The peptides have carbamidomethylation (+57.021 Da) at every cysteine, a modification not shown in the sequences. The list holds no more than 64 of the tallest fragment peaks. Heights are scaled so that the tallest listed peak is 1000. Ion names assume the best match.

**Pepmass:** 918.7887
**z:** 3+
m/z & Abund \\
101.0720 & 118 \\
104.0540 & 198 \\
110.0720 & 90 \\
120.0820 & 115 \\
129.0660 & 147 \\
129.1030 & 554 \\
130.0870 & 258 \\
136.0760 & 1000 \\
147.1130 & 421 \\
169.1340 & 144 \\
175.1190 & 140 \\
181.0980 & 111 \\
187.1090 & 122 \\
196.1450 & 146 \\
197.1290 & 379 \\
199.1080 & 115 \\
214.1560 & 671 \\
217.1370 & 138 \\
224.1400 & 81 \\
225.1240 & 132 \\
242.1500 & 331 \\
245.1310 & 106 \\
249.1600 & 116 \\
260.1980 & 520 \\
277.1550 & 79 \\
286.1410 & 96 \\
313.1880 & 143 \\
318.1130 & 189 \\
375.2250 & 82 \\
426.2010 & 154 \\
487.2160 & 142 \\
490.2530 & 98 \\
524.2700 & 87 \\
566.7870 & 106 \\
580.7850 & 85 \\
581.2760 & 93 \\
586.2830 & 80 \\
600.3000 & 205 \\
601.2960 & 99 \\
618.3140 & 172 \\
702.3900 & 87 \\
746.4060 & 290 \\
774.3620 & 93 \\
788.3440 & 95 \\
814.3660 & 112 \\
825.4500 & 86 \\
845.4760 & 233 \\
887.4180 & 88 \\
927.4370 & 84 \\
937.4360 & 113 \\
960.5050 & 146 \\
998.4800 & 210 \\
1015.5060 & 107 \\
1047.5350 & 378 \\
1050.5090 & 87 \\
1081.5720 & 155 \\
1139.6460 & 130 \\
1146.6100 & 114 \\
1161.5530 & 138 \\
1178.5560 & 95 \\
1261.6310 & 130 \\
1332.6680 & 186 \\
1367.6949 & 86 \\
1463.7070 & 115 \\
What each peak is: 147.1130 (y1), 260.1980 (y2), 375.2250 (y3), 490.2530 (y4), 618.3140 (y5), 746.4060 (y6), 845.4760 (y7), 960.5050 (y8), 1047.5350 (y9), 524.2700 (y9++), 1146.6100 (y10), 1261.6310 (y11), 1332.6680 (y12), 1463.7070 (y13), 242.1500 (b2), 1015.5060 (b10), 129.1030 (y1-H2O), 130.0870 (y1-NH3), 600.3000 (y5-H2O), 224.1400 (b2-H2O), 225.1240 (b2-NH3), 426.2010 (b4-H2O), 814.3660 (b8-NH3), 927.4370 (b9-NH3), 998.4800 (b10-NH3), 1161.5530 (b11-NH3), 580.7850 (b11-H2O++), 581.2760 (b11-NH3++), 101.0720 (a1), 214.1560 (a2), 187.1090 (int(VS)), 217.1370 (int(LM-CO)), 245.1310 (int(LM)), 249.1600 (int(YL-CO)), 277.1550 (int(YL)), 286.1410 (int(GDL)), 318.1130 (int(MAD)), 487.2160 (int(KQDD)), 104.0540 (immonium M), 136.0760 (immonium Y)
What it could be:
  QISDSKGDLAYLMADVSDVKQDDIK [99%]
Mass error: +0.5 ppm
Protein's organism: Neurospora crassa
Residues whose order the peaks leave open: Q1-I2, S3-A10, Y11-L12

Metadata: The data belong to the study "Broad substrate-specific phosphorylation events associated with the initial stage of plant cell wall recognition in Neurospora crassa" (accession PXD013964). The specimen is from Neurospora crassa. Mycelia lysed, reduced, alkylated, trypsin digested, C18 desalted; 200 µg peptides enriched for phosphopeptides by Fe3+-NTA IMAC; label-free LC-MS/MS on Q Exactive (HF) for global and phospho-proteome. The protein sample was treated with trypsin for digestion.